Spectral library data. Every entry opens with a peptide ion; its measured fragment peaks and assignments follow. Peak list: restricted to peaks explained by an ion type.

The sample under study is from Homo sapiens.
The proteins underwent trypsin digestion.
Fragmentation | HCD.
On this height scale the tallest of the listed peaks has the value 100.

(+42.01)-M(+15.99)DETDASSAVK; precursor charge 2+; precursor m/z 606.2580
129.102 | 9 <y1-18>
130.086 | 6 <y1-17>
147.113 | 11 <y1>
162.058 | 13 <a1>
190.053 | 100 <b1>
217.082 | 8 <int TD>
241.082 | 4 <b2-64>
245.077 | 25 <int DE>
246.181 | 9 <y2>
287.069 | 3 <b2-18>
288.118 | 2 <int TDA>
305.080 | 19 <b2>
317.219 | 7 <y3>
328.114 | 7 <int DET-18>
346.123 | 8 <int DET>
370.124 | 8 <b3-64>
404.250 | 13 <y4>
406.126 | 2 <a3>
434.123 | 2 <b3>
461.148 | 3 <int DETD>
491.284 | 11 <y5>
535.169 | 3 <b4>
562.319 | 23 <y6>
574.259 | 11 <p-64^2>
632.182 | 2 <b5-18>
677.346 | 27 <y7>
760.388 | 2 <y8-18>
778.393 | 43 <y8>
889.426 | 3 <y9-18>
907.429 | 12 <y9>
1004.460 | 13 <y10-18>
1022.462 | 74 <y10>
Estimated probability: 99%